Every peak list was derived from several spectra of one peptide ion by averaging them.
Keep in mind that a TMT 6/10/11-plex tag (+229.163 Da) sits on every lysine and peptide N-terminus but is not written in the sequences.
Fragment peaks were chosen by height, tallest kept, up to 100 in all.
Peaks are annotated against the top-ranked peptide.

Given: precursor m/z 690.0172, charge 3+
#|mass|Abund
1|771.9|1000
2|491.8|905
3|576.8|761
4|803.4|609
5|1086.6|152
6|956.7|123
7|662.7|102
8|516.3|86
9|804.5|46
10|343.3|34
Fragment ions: 803.4 (y6), 1086.6 (y9), 343.3 (b1), 491.8 (b7²⁺), 576.8 (b9²⁺), 771.9 (b12²⁺), 956.7 (y8-NH3), 804.5 (y6 M+1)
What it could be:
1. LAGSYNM(ox)LGLNYYTSR (0.60)

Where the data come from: Taxon: Zea mays. The experiment used CID for fragmentation. Fragment m/z values are accurate only to about 0.5.